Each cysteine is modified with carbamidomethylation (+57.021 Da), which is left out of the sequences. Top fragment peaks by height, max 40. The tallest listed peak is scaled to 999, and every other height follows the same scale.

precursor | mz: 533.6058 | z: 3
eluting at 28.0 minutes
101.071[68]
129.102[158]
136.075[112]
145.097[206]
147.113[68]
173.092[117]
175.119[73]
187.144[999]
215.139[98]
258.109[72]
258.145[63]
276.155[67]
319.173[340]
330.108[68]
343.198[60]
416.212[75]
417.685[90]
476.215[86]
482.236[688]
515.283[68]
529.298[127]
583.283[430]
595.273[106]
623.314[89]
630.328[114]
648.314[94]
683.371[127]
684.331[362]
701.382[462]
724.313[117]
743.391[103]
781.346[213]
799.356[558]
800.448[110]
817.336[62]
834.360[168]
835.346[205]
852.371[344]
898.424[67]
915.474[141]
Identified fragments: imm. Y 136.08, a2 145.10, b2 173.09, y1 175.12, y3 319.17, internal KDTA 416.21, y4 482.24, b5 529.30, y5 583.28, y12-H2O++ 648.31, b7-H2O 683.37, y6 684.33, b7 701.38, y7-H2O 781.35, y7 799.36, b8 800.45, y8 898.42, b9 915.47
Putative IDs:
* TAIKDTAVDTTYGSR	99%
Modified residues: none | Monoisotopic mass: 1597.7948 Da | Precursor error: +0.5 ppm | Intensity explained: 57% | Bonds covered: 9 of 14 | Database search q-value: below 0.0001 | From protein: Uncharacterized protein (KIW84_025146, A0A9D4YID1) | Protein's organism: Pisum sativum | Neutral mass: 1597.796 Da | Order not shown by the fragments: T1-A2, I3-D5, T6-A7, G13-S14

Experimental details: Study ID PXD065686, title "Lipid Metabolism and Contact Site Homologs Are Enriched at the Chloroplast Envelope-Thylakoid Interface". Species: Lathyrus oleraceus. Recorded for this sample: material: chloroplast membrane fraction; extract: sucrose gradient membrane fraction, in-gel tryptic digest. Enzymatic digestion was performed using trypsin. Instrument of acquisition: Orbitrap Eclipse.